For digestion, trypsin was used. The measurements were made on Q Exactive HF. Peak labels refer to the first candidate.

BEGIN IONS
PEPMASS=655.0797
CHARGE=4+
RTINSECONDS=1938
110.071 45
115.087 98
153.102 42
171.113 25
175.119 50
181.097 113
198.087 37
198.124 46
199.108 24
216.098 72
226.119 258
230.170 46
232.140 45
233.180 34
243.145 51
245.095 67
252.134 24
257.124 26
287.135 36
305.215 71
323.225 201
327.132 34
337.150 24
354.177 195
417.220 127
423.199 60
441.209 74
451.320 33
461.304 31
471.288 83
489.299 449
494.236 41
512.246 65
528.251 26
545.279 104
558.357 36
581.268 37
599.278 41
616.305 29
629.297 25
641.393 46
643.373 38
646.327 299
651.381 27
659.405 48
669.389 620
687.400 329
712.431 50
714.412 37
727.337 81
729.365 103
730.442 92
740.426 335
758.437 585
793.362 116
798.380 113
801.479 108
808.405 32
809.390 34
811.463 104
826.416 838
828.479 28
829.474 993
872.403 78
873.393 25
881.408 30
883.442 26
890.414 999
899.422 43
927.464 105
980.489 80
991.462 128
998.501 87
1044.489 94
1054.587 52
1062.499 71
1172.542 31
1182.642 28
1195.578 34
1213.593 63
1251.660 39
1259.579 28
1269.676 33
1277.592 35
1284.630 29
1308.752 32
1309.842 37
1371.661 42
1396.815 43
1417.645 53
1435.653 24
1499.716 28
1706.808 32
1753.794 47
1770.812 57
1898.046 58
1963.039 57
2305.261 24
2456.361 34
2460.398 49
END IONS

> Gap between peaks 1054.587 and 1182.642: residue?
The distance between the peaks is 128.055, which fits the residue mass of glutamine (Q), 128.059.

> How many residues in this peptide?
23 residues in total.

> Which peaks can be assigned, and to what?
m/z 175.12: y1 +R
m/z 232.14: y2 +G
m/z 417.22: y4 +GQ
m/z 545.28: y5 +Q
m/z 646.33: y6 +T
m/z 793.36: y7 +M(+15.99)
m/z 890.41: y8 +P
m/z 991.46: y9 +T
m/z 1062.50: y10 +A
m/z 1277.59: y12 +SQ
m/z 1435.65: y14 +SA
m/z 489.30: b2 +(+304.21)-PS
m/z 687.40: b4 +PT
m/z 758.44: b5 +A
m/z 829.47: b6 +A
m/z 1054.59: b8 +PQ
m/z 1182.64: b9 +Q
m/z 1269.68: b10 +S
m/z 528.25: y5-NH3
m/z 629.30: y6-NH3
m/z 729.37: y7-CH4SO
m/z 826.42: y8-CH4SO
m/z 872.40: y8-H2O
m/z 873.39: y8-NH3
m/z 927.46: y9-CH4SO
m/z 998.50: y10-CH4SO
m/z 1044.49: y10-H2O
m/z 1172.54: y11-H2O
m/z 1213.59: y12-CH4SO
m/z 1259.58: y12-H2O
m/z 1284.63: y13-CH4SO
m/z 1371.66: y14-CH4SO
m/z 1417.65: y14-H2O
m/z 1499.72: y15-CH4SO
m/z 1770.81: y17-H2O
m/z 471.29: b2-H2O
m/z 669.39: b4-H2O
m/z 740.43: b5-H2O
m/z 811.46: b6-H2O
m/z 1251.66: b10-H2O
m/z 461.30: a2
m/z 558.36: a3
m/z 659.41: a4
m/z 730.44: a5
m/z 801.48: a6
m/z 171.11: int(PT-CO)
m/z 181.10: int(PT-H2O)
m/z 198.09: int(QS-H2O)
m/z 198.12: int(PQ-CO)
m/z 199.11: int(PT)
m/z 216.10: int(QS)
m/z 226.12: int(PQ)
m/z 245.10: int(PM(+15.99))
m/z 257.12: int(QQ)
m/z 287.14: int(QSA)
m/z 354.18: int(PQQ)
m/z 441.21: int(PQQS)
m/z 512.25: int(PQQSA)
m/z 599.28: int(PQQSAS)
m/z 305.22: whole tag

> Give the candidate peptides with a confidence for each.
(+304.21)-PSPTAAPQQSASQATPM(+15.99)TQGQGR, 98%